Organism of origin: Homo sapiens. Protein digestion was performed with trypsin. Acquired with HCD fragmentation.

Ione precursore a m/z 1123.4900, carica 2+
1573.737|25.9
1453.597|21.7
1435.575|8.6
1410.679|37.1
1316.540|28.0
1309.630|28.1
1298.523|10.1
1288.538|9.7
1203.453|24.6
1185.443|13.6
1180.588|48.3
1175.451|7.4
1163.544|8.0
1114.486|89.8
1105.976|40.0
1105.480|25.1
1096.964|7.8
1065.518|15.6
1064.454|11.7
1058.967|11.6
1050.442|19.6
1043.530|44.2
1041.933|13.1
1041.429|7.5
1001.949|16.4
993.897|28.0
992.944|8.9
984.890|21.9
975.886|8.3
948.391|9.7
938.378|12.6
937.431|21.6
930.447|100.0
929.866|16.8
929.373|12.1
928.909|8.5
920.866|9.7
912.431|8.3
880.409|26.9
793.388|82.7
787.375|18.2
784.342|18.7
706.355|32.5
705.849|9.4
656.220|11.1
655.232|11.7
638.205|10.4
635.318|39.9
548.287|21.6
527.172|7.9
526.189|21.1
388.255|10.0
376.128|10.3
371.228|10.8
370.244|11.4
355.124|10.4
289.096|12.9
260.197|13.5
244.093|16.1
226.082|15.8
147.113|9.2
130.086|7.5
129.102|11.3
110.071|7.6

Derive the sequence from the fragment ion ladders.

The 2+ precursor ion, m/z 1123.4900, has neutral mass 2244.965 Da.

We read the y series from the C-terminus, starting from water plus a proton (19.018):
y1 147.113: +128.095 = K
y2 260.197: +113.084 = L/I
y3 388.255: +128.058 = Q
y4 548.287: +160.032 = C(+57.02)
y5 635.318: +87.031 = S
y6 706.355: +71.037 = A
y7 793.388: +87.033 = S
y8 930.447: +137.059 = H
y9 1043.530: +113.083 = L/I
y10 1180.588: +137.058 = H
y11 1309.630: +129.042 = E
y12 1410.679: +101.049 = T
y13 1573.737: +163.058 = Y
Last y ion to whole peptide (MH+): 672.24 = an unread stretch

The b ions, taken from the N-terminus, build up from a proton (1.007):
b2 244.093: +243.086 = tentatively D + Q, or E + N, or G + W, order unknown
b? 1203.453: +959.360 = an unread stretch
b? 1316.540: +113.087 = L/I
b? 1453.597: +137.057 = H

b 244.093 plus y 1573.737 differs from the neutral mass plus two protons by 429.15 = an unread stretch

What the steps support is <gap 243.086><gap 429.15>YTEHLHSASC(+57.02)QLK; they leave the rest open. Any L could be I.

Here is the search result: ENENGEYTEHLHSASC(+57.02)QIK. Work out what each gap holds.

EN accounts for the 243.086 gap (calc. 243.086).
ENGE accounts for the 429.15 gap (calc. 429.150).
Calculated mass 2244.971 Da; observed 2244.965 Da.

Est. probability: 99%
Peak assignments: y1 at 147.113 | y2 at 260.197 | y3 at 388.255 | y4 at 548.287 | y5 at 635.318 | y6 at 706.355 | y7 at 793.388 | y8 at 930.447 | y9 at 1043.530 | y10 at 1180.588 | y11 at 1309.630 | y12 at 1410.679 | y12 2+ at 705.849 | y13 at 1573.737 | y13 2+ at 787.375 | y15 2+ at 880.409 | y16 2+ at 937.431 | y17 2+ at 1001.949 | y18 2+ at 1058.967 | b2 at 244.093 | b10 at 1203.453 | b11 at 1316.540 | b12 at 1453.597 | b16 2+ at 929.866 | b17 2+ at 993.897 | b18 2+ at 1050.442 | y1-H2O at 129.102 | y1-NH3 at 130.086 | y3-H2O at 370.244 | y3-NH3 at 371.228 | y8-H2O at 912.431 | y16-NH3 2+ at 928.909 | y17-H2O 2+ at 992.944 | b2-H2O at 226.082 | b3-H2O at 355.124 | b5-H2O at 526.189 | b5-NH3 at 527.172 | b6-H2O at 655.232 | b6-NH3 at 656.220 | b10-H2O at 1185.443 | b11-H2O at 1298.523 | b12-H2O at 1435.575 | b16-H2O 2+ at 920.866 | b17-H2O 2+ at 984.890 | b18-H2O 2+ at 1041.429 | b18-NH3 2+ at 1041.933 | a11 at 1288.538 | precursor-H2O 2+ at 1114.486 | internal-C(+57.02)Q at 289.096 | internal-SC(+57.02)Q at 376.128 | imm H at 110.071